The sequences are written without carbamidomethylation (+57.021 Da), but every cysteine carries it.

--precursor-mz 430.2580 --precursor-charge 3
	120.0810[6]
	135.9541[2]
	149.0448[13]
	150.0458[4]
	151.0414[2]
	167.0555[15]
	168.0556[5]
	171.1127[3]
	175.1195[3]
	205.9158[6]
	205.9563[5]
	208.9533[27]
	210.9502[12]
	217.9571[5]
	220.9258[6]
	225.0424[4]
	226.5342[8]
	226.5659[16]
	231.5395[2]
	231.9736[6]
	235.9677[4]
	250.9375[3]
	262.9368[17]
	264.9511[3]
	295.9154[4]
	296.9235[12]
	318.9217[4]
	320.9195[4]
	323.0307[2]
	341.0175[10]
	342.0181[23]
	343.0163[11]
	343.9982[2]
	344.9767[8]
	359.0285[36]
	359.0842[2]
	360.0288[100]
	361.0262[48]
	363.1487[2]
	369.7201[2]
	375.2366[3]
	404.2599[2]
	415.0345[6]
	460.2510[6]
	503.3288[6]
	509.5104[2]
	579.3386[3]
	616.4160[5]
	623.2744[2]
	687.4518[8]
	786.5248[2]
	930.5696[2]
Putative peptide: IGTSSGVAIVTRK 0.90
Mods: none; Elemental formula: C55H101N17O18; Intensity explained: 6%; Cleavages seen: 7 of 12; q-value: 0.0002; Protein: Deoxyribose-phosphate aldolase (deoC, A0A1M7RTX6); Observed mass: 1287.752 Da; Residues whose order the peaks leave open: I1-G2, T3-S4, S5-G6, T11-K13
Fragment annotation: 404.2599 [y3], 503.3288 [y4], 616.4160 [y5], 687.4518 [y6], 786.5248 [y7], 930.5696 [y9], 171.1127 [b2], 579.3386 [y12-H2O²⁺]

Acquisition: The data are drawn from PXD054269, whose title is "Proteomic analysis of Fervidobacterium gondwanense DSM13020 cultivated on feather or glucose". The sample is from Fervidobacterium gondwanense DSM 13020. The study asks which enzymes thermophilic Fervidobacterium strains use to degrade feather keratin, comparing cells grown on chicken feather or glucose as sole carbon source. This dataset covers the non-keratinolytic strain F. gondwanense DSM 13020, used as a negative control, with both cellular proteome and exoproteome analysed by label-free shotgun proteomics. Conditions of this sample: strain: DSM 13020; genome: CP126501. Digestion was done with trypsin. The mass spectrometer used for acquisition was Orbitrap Exploris 480.